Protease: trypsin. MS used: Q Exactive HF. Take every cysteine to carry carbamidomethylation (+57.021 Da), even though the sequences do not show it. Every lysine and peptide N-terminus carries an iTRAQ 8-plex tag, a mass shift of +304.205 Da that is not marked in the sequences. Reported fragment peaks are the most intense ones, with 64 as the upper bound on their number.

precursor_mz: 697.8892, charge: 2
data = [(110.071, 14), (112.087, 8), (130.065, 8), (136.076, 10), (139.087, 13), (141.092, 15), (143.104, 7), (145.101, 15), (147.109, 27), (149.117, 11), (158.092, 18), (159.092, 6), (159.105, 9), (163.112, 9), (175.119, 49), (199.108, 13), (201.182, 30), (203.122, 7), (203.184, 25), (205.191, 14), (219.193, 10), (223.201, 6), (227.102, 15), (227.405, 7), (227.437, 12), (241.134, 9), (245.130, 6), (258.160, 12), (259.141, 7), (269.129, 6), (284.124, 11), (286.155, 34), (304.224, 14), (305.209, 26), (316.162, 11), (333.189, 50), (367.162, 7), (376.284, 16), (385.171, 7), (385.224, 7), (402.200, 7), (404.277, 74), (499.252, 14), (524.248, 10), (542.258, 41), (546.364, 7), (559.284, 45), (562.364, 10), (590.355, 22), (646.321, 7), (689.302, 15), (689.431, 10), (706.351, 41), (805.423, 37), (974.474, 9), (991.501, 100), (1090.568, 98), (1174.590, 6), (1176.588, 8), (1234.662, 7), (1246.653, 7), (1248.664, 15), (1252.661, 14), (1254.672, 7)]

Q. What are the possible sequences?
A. VWVFPEGTR (near certain)

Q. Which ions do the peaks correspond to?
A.
mz,ion
991.501,y8+
404.277,b1+
333.189,y3+
175.119,y1+
559.284,y5+
542.258,y5-NH3+
706.351,y6+
805.423,y7+
286.155,internal-WV
590.355,b2+
158.092,y1-NH3+
376.284,a1+
227.102,internal-PE
199.108,internal-PE-CO
258.160,y2-H2O+
284.124,internal-PEG
316.162,y3-NH3+
562.364,a2+
689.431,b3+
974.474,y8-NH3+
112.087,imm R-NH3
385.171,internal-PEGT
259.141,y2-NH3+
159.092,imm W
245.130,internal-FP

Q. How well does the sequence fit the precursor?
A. -1.6 ppm, based on a calculated m/z of 697.8903.